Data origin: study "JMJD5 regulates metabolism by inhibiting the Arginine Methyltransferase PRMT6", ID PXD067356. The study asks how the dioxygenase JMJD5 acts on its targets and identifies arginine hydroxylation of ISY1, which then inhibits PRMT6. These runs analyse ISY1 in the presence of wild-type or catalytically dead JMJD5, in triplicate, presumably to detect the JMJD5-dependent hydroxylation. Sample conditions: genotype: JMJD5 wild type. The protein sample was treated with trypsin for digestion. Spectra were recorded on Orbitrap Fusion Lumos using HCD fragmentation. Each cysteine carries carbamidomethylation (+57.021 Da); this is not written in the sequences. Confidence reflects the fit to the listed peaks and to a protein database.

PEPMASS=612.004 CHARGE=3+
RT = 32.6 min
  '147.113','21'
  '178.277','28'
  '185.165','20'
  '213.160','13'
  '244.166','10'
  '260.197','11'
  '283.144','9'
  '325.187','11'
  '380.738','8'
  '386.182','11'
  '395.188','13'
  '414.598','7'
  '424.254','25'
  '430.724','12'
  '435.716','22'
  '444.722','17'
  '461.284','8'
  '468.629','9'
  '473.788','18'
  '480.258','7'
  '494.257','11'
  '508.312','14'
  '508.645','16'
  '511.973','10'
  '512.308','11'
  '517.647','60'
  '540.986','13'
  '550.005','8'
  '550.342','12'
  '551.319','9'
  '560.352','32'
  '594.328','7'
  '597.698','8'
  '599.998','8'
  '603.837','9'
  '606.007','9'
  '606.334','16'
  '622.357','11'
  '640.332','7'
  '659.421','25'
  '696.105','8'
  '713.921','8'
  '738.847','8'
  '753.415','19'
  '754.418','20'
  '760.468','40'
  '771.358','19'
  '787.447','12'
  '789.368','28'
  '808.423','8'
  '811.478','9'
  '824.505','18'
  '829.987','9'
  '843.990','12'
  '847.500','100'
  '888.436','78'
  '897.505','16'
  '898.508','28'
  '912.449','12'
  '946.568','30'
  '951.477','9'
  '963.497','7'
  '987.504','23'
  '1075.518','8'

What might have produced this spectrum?
NCSRALSVVSTVVRASK
Posterior probability: 0.99

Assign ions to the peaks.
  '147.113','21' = y1
  '178.277','28' = ?
  '185.165','20' = ?
  '213.160','13' = ?
  '244.166','10' = ?
  '260.197','11' = ?
  '283.144','9' = ?
  '325.187','11' = ?
  '380.738','8' = y7^2
  '386.182','11' = b7-H2O^2
  '395.188','13' = b7^2
  '414.598','7' = ?
  '424.254','25' = y8^2
  '430.724','12' = ?
  '435.716','22' = b8-H2O^2
  '444.722','17' = b8^2
  '461.284','8' = y4
  '468.629','9' = ?
  '473.788','18' = y9^2
  '480.258','7' = ?
  '494.257','11' = b9^2
  '508.312','14' = ?
  '508.645','16' = ?
  '511.973','10' = ?
  '512.308','11' = ?
  '517.647','60' = ?
  '540.986','13' = ?
  '550.005','8' = ?
  '550.342','12' = ?
  '551.319','9' = ?
  '560.352','32' = y5
  '594.328','7' = ?
  '597.698','8' = ?
  '599.998','8' = ?
  '603.837','9' = ?
  '606.007','9' = prec-H2O^3
  '606.334','16' = prec-NH3^3
  '622.357','11' = ?
  '640.332','7' = ?
  '659.421','25' = y6
  '696.105','8' = ?
  '713.921','8' = ?
  '738.847','8' = ?
  '753.415','19' = ?
  '754.418','20' = ?
  '760.468','40' = y7
  '771.358','19' = b7-H2O
  '787.447','12' = ?
  '789.368','28' = b7
  '808.423','8' = ?
  '811.478','9' = ?
  '824.505','18' = ?
  '829.987','9' = ?
  '843.990','12' = ?
  '847.500','100' = y8
  '888.436','78' = b8
  '897.505','16' = ?
  '898.508','28' = ?
  '912.449','12' = ?
  '946.568','30' = y9
  '951.477','9' = ?
  '963.497','7' = ?
  '987.504','23' = b9
  '1075.518','8' = ?